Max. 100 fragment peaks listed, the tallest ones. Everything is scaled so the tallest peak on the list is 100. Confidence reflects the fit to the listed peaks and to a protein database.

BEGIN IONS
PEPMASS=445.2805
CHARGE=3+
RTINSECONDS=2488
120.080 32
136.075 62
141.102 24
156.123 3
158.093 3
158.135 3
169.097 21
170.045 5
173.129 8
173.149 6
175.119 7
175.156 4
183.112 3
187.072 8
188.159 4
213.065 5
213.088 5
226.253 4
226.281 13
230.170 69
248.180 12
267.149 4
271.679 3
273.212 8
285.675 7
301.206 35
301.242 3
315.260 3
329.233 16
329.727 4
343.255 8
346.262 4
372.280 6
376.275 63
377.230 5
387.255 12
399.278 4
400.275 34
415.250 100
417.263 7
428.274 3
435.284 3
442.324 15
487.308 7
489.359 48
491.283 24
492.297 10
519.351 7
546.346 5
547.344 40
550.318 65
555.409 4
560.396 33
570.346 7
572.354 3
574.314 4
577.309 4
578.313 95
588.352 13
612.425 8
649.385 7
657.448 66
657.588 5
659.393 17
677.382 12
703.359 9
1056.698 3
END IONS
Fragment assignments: 376.275: y1 +K[+229.1629], 489.359: y2 +L, 560.396: y3 +A, 657.448: y4 +P, 301.206: b1 +[+229.1629]-A, 415.250: b2 +N, 578.313: b3 +Y, 677.382: b4 +V, 273.212: a1, 387.255: a2, 550.318: a3, 649.385: a4, 141.102: internal PA-CO, 169.097: internal PA, 136.075: imm(Y), 230.170: tag ion
Sequence: [+229.1629]-ANYVPALK[+229.1629]
Est. probability: 99%
Mods: a TMT 6/10/11-plex tag on the N-terminus and a TMT 6/10/11-plex tag on K8
Precursor mass error: +1.9 ppm
Matched intensity: 63%
Cleavages seen: 7 of 7
Source protein: Protein ELYS (AHCTF1, Q8WYP5)
Taxon: Homo sapiens

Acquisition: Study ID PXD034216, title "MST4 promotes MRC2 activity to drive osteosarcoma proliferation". The sample was taken from Homo sapiens. Experimental condition: strain: SaOS-2; material: osteosarcoma cells; tmt mix: MST4 overexpression and empty vector control, three replicates each. Digestion of the proteins employed trypsin. Instrument: Orbitrap Fusion, HCD.